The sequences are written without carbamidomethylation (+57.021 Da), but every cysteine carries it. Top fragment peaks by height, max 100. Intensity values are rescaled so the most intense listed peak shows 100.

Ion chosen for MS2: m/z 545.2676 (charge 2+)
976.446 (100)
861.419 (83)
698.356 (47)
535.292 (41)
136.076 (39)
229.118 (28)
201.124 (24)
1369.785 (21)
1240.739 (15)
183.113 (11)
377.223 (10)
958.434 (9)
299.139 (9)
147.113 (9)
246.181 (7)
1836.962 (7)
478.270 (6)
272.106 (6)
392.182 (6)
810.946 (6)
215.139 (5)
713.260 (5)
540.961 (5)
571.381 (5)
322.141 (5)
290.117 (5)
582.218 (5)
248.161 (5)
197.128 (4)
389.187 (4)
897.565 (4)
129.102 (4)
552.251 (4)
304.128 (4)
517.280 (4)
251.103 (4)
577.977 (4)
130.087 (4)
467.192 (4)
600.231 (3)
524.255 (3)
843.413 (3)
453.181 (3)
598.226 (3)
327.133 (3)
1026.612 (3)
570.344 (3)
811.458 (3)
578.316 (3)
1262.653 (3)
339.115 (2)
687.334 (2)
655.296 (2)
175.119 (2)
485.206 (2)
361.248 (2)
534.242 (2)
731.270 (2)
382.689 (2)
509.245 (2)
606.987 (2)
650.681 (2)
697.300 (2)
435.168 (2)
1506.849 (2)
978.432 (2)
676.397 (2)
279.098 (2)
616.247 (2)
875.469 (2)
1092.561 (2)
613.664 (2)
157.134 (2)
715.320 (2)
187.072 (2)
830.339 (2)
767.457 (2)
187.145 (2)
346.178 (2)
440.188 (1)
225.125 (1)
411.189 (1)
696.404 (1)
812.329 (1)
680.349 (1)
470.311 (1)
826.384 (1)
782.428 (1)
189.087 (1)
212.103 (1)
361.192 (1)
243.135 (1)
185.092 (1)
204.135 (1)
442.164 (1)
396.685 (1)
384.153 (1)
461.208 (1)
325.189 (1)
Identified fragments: 147.113: y1 | 246.181: y2 | 377.223: y3 | 478.270: y4 | 535.292: y5 | 698.356: y6 | 861.419: y7 | 976.446: y8 | 229.118: b2 | 392.182: b3 | 129.102: y1-18 | 130.087: y1-17 | 517.280: y5-18 | 680.349: y6-18 | 843.413: y7-18 | 958.434: y8-18 | 201.124: a2 | 251.103: internal DY-28 | 272.106: internal GTM-18 | 279.098: internal DY | 290.117: internal GTM | 299.139: internal YY-28 | 304.128: internal YGT-18 | 322.141: internal YGT | 327.133: internal YY | 384.153: internal YYG | 389.187: internal GTMV | 442.164: internal DYY | 453.181: internal YGTM | 485.206: internal YYGT | 136.076: imm Y
Candidate: IDYYGTMVK (confidence 99%)
Mods: none
Theoretical neutral mass: 1088.5212 Da
Error: -0.5 ppm
Matched intensity: 69%
Cleavages seen: 8 of 8
From protein: Digestive cysteine proteinase 2 (LOC113494464, A0A7E5VJZ2)
Residues: 59-67
Organism: Trichoplusia ni
Neutral mass: 1088.521 Da

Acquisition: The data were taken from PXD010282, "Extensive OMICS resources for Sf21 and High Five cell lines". The study covers Spodoptera frugiperda and Trichoplusia ni. Proteolysis was carried out with trypsin. Charge deconvolution was applied to those fragments whose charge was readable.